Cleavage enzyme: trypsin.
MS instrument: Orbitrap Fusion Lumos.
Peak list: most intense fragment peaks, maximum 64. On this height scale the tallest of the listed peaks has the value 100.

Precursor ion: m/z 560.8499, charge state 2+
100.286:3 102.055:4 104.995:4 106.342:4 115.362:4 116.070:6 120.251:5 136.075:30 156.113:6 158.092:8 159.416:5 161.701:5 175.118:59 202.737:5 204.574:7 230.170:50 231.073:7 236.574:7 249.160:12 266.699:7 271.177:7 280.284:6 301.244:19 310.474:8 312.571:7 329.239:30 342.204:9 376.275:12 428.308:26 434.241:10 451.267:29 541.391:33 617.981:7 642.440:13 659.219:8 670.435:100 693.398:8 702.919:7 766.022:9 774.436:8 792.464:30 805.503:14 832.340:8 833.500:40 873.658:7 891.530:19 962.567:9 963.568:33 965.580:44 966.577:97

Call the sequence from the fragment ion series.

A precursor at m/z 560.8499 with charge 2+ means a neutral mass of 1119.685 Da.

y ladder (C-terminus first), start = water + proton (19.018):
y1 175.118: +156.100 = R
y3 451.267: +276.149 = possibly L/I + Y (order not shown)
y5 693.398: +242.131 = possibly E + L/I (order not shown)
y6 792.464: +99.066 = V
The whole peptide (MH+) lies 328.23 above the last y ion, matching V with the terminal +229.16

The b ions, taken from the N-terminus, build up from a proton (1.007):
b1 329.239: +328.232 = V with the terminal +229.16
b2 428.308: +99.069 = V
b3 541.391: +113.083 = L/I
b4 670.435: +129.044 = E
b5 833.500: +163.065 = Y
Difference between MH+ less water and the last b ion: 269.18 = possibly L/I + R (order not shown)

b 833.500 plus y 175.118 differs from the neutral mass plus two protons by 113.08 = L/I

matched_peptide = [TMT6plex]-VVLEYLR; calculated_mass = 1119.685 Da. Telling L from I takes more than these masses.

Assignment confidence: confident
Annotated peaks:
ion	m/z
immonium E	102.055
immonium Y	136.075
y1-NH3	158.092
y1	175.118
whole tag	230.170
y2-NH3	271.177
a1	301.244
b1	329.239
int. VLE	342.204
b2	428.308
y3-NH3	434.241
y3	451.267
b3	541.391
a4	642.440
b4	670.435
y5	693.398
y6	792.464
a5	805.503
b5	833.500